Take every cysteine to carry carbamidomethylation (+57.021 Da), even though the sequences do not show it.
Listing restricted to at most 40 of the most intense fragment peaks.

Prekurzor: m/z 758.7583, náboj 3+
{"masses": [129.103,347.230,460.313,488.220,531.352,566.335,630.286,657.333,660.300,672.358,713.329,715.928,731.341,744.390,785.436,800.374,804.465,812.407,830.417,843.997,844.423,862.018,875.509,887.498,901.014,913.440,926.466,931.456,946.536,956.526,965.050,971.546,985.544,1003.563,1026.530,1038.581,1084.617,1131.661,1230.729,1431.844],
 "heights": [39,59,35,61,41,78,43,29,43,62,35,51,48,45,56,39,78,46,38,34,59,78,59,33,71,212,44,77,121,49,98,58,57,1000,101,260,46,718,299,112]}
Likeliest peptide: TPFQDAALSIVKGAACIALSLK [99%]
Mods: only the fixed ones; Molecular formula: C102H172N26O30S; Precursor error: +3.4 ppm; Share of listed intensity explained: 83%; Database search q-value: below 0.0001; Order not shown by the fragments: T1-P2, D5-A6, C16-I17, S20-K22
Fragment assignments: 347.230: y3, 460.313: y4, 531.352: y5, 804.465: y7, 875.509: y8, 946.536: y9, 1003.563: y10, 1131.661: y11, 566.335: y11++, 1230.729: y12, 715.928: y14++, 901.014: y18++, 965.050: y19++, 1038.581: y20++, 660.300: b6, 731.341: b7, 844.423: b8, 931.456: b9, 129.103: y1-H2O, 985.544: y10-H2O, 956.526: y19-NH3++, 713.329: b7-H2O, 913.440: b9-H2O, 1026.530: b10-H2O, 630.286: int PFQDAA

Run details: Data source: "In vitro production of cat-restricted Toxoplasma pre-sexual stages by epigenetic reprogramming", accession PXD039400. The study's record names Homo sapiens and Toxoplasma gondii RH. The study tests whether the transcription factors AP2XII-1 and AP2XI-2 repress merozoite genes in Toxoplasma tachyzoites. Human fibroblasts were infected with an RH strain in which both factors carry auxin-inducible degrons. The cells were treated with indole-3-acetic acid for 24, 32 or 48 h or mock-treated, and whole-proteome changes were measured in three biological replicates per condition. Digestion was done with trypsin. Mass spectrometer used: Q Exactive HF.